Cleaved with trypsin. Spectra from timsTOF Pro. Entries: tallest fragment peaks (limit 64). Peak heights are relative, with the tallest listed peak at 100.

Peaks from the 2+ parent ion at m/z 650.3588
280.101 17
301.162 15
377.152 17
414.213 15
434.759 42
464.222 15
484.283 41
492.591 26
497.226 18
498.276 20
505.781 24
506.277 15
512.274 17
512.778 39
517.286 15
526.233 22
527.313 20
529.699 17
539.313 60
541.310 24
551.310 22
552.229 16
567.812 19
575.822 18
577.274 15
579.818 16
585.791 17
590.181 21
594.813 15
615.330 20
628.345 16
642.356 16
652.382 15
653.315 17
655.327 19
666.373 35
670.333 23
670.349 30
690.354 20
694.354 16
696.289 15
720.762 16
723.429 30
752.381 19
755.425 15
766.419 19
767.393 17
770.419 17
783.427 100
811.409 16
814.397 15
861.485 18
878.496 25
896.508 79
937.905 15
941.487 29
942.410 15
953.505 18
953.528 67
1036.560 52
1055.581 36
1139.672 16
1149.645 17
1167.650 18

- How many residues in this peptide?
  Peptide length = 12 residues.

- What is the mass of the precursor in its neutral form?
  1298.703 Da. Working: subtract the proton mass 1.00728 from the m/z, then multiply by 2.

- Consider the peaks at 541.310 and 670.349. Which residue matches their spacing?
  The gap comes to 129.039. The residue that fits is glutamate (E), residue mass 129.043.

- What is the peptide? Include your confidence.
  {"KQNLGELIGTLN": "secure"}

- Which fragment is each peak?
  783.427 is b7; 896.508 is b8; 953.528 is b9; 1036.560 is b10-H2O; 484.283 is b4; 670.349 is b6; 878.496 is b8-H2O; 541.310 is b5; 575.822 is b11-NH3++; 1167.650 is b11; 653.315 is b6-NH3; 1149.645 is b11-H2O; 1139.672 is a11; 517.286 is y5

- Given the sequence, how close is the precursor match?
  Using the theoretical m/z of 650.3670, one obtains an error of -12.6 ppm.

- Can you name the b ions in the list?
  b4, b5, b6, b7, b8, b9 and b11.